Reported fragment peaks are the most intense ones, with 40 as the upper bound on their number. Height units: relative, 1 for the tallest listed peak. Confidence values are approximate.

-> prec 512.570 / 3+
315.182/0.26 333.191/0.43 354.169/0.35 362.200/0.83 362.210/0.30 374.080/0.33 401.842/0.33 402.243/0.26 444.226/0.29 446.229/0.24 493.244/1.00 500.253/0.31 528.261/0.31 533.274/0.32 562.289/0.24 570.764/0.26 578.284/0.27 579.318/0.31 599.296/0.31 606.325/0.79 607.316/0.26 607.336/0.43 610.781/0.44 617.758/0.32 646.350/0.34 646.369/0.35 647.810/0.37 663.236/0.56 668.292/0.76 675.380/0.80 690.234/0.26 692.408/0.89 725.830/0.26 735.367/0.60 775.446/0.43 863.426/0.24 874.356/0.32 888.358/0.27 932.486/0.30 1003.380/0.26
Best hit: SLDC[Carbamidomethyl]YNHLAEWK (highly likely, 90%)
Modified residues: carbamidomethylation on C4; Monoisotopic mass: 1534.6875 Da; Share of listed intensity explained: 18%; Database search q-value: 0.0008; Protein: DNA-dependent protein kinase catalytic subunit (PRKDC, P78527); Taxon: Homo sapiens; Precursor neutral mass: 1534.688 Da; Termini: one end was not made by the enzyme; Stretches of unproven order: S1-L2, C4-H7, A9-E10, W11-K12
Fragment ions: 315.182 y2-H2O, 333.191 y2, 444.226 y3-H2O, 533.274 y4, 610.781 y9^2, 646.350 y5, 668.292 y10^2

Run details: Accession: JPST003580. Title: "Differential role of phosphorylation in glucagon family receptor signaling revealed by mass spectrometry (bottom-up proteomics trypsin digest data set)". Sample from Homo sapiens. The sample: strain: FreeStyle 293-F; material: cells; treatment: vehicle (DMSO); time: 10 min. The enzyme used for digestion was trypsin.